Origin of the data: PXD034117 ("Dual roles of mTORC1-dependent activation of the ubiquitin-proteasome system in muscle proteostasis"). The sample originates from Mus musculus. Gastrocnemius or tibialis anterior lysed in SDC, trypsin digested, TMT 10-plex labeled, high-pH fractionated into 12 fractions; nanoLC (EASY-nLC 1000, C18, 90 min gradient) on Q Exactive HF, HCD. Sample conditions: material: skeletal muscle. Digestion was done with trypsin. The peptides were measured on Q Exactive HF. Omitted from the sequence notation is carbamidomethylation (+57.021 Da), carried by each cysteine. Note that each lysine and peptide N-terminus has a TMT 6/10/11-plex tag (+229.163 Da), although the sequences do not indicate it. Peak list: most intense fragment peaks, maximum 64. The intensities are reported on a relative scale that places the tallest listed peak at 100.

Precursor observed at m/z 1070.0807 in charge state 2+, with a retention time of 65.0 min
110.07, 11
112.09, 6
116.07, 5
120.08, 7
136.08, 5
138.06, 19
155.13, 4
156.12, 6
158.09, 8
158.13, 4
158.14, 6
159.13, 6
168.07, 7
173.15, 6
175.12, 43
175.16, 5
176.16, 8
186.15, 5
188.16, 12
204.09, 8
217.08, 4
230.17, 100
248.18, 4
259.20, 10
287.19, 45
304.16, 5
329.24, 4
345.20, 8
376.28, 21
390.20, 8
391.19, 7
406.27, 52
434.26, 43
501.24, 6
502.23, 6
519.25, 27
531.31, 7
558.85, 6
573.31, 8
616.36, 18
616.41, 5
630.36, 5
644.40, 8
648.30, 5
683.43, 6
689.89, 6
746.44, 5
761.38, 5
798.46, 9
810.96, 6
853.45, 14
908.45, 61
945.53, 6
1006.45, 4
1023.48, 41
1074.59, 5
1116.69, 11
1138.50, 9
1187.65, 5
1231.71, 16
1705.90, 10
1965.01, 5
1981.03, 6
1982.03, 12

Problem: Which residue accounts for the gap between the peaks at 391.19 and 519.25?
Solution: The step is 128.06; glutamine (Q) has residue mass 128.06 and matches it.

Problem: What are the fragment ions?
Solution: 112.09 -> imm R-17 | 120.08 -> imm F | 158.09 -> y_1-17 | 175.12 -> y_1 | 217.08 -> internal-SE | 230.17 -> tag ion | 259.20 -> a_1 | 287.19 -> b_1 | 304.16 -> y_2 | 390.20 -> internal-FLE | 391.19 -> y_3 | 406.27 -> a_2 | 434.26 -> b_2 | 501.24 -> y_4-18 | 502.23 -> y_4-17 | 519.25 -> y_4 | 531.31 -> b_3 | 616.36 -> b_7(2+) | 616.41 -> a_4 | 644.40 -> b_4 | 648.30 -> y_5 | 683.43 -> internal-PIKD | 689.89 -> b_8(2+) | 746.44 -> b_9(2+) | 761.38 -> y_6 | 798.46 -> internal-PIKDD | 810.96 -> b_10(2+) | 853.45 -> y_12(2+) | 908.45 -> y_7 | 945.53 -> internal-PIKDDF | 1006.45 -> y_8-17 | 1023.48 -> y_8 | 1116.69 -> b_6 | 1138.50 -> y_9 | 1231.71 -> b_7 | 1705.90 -> y_12

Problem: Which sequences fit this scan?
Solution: GFPIKDDFLEQSER
Probability: 99%
Other possibilities: none close